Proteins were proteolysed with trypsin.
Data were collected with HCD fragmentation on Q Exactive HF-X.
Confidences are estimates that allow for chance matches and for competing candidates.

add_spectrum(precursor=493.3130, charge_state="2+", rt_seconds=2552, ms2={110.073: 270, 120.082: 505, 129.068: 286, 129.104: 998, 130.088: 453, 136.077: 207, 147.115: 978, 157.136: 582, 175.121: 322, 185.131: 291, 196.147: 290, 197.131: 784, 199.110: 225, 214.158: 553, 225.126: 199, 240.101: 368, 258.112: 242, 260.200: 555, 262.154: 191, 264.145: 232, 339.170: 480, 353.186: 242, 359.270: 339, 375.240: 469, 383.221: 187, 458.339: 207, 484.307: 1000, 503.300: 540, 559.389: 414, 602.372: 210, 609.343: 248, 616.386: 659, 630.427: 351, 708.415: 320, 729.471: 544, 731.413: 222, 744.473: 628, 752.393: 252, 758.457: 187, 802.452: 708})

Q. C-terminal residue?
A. Lysine, symbol K.

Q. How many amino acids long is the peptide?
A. 9 residues in total.

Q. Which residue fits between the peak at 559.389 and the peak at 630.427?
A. Measured gap 71.038 versus residue mass 71.037: a match to alanine (A).

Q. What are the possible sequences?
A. QLNATVVLK
Conf.: 0.99

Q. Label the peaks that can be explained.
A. 129.104 = y1-H2O; 130.088 = y1-NH3; 147.115 = y1; 214.158 = a2; 225.126 = b2-NH3; 260.200 = y2; 339.170 = b3-NH3; 359.270 = y3; 458.339 = y4; 484.307 = precursor-H2O++; 559.389 = y5; 609.343 = b6-H2O; 630.427 = y6; 708.415 = b7-H2O; 744.473 = y7

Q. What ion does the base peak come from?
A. The ion precursor-H2O++ accounts for m/z 484.307: the whole peptide after loss of water.

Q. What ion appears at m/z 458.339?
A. The peak at m/z 458.339 is the ion y4, which here means the last 4 residues (VVLK), charge 1+.

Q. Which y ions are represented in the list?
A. y1, y2, y3, y4, y5, y6 and y7.